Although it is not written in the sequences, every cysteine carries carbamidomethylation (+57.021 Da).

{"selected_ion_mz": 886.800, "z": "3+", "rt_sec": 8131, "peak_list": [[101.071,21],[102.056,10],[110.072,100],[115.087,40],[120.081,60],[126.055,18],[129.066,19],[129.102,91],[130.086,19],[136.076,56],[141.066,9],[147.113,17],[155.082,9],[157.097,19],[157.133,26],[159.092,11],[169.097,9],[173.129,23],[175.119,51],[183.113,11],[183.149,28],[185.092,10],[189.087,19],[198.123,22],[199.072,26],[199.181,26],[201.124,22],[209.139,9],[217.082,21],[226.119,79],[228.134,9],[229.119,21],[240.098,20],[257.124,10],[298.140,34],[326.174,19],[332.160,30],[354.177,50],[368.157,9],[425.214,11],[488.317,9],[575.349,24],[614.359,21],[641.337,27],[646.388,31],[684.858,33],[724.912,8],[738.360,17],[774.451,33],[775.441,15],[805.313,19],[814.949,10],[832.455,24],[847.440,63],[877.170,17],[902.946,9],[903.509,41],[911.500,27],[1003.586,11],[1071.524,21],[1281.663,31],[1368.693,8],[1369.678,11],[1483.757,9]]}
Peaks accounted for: 175.119: y1+ +R | 488.317: y4+ +LLS | 575.349: y5+ +S | 646.388: y6+ +A | 774.451: y7+ +Q | 911.500: y8+ +H | 1071.524: y9+ +C | 1281.663: y11+ +PL | 641.337: y11++ | 1368.693: y12+ +S | 684.858: y12++ | 1483.757: y13+ +D | 847.440: y15++ +PL | 902.946: y16-NH3++ | 199.181: a2+ | 257.124: int. AAN | 354.177: int. PQQ | 425.214: int. PQQA | 101.071: imm Q | 110.072: imm H
ID: LLPQQAANQPLDSPLCHQASLLSR via the M+1 peak (highly likely)
Modified residues: only the fixed ones
Calculated monoisotopic mass: 2656.3755 Da
Share of listed intensity explained: 37%
Species: Homo sapiens

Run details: Species sampled: Homo sapiens. Proteins were subjected to digestion with trypsin. The technique used to fragment the peptides was HCD.